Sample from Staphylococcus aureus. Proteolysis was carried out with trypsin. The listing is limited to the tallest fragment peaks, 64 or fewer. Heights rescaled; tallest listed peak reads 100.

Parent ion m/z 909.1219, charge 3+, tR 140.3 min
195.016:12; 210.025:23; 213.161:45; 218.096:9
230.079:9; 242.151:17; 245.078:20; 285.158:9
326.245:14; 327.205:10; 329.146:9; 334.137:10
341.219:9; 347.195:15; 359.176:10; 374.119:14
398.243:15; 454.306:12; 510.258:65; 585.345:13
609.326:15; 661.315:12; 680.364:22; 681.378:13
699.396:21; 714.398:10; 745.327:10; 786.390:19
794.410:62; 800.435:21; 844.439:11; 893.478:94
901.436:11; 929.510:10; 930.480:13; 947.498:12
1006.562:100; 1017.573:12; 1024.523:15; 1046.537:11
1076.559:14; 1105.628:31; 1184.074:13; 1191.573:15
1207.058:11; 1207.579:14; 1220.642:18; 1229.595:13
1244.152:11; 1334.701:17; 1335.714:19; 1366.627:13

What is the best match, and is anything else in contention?
IVIQMNTFEDEANDVLVNAVYAEK
How sure: 99%

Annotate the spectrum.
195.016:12 unassigned; 210.025:23 unassigned; 213.161:45 b2; 218.096:9 unassigned
230.079:9 int. ND; 242.151:17 int. IQ; 245.078:20 int. ED; 285.158:9 int. VNA
326.245:14 b3; 327.205:10 int. LVN; 329.146:9 int. NDV; 334.137:10 unassigned
341.219:9 int. VIQ; 347.195:15 y3; 359.176:10 unassigned; 374.119:14 int. EDE
398.243:15 int. LVNA; 454.306:12 b4; 510.258:65 y4; 585.345:13 b5
609.326:15 y5; 661.315:12 unassigned; 680.364:22 y6; 681.378:13 b6-H2O
699.396:21 b6; 714.398:10 unassigned; 745.327:10 unassigned; 786.390:19 unassigned
794.410:62 y7; 800.435:21 b7; 844.439:11 unassigned; 893.478:94 y8
901.436:11 unassigned; 929.510:10 unassigned; 930.480:13 b8-NH3; 947.498:12 b8
1006.562:100 y9; 1017.573:12 unassigned; 1024.523:15 unassigned; 1046.537:11 unassigned
1076.559:14 b9; 1105.628:31 y10; 1184.074:13 unassigned; 1191.573:15 b10
1207.058:11 unassigned; 1207.579:14 unassigned; 1220.642:18 unassigned; 1229.595:13 unassigned
1244.152:11 unassigned; 1334.701:17 y12; 1335.714:19 y12 isotope; 1366.627:13 unassigned

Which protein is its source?
Septation ring formation regulator EzrA (ezrA, P64002), residues 481 to 504.

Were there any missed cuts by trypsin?
Missed sites: 0.

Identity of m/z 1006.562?
That peak, m/z 1006.562, is y9: the last 9 residues (LVNAVYAEK), charge 1+.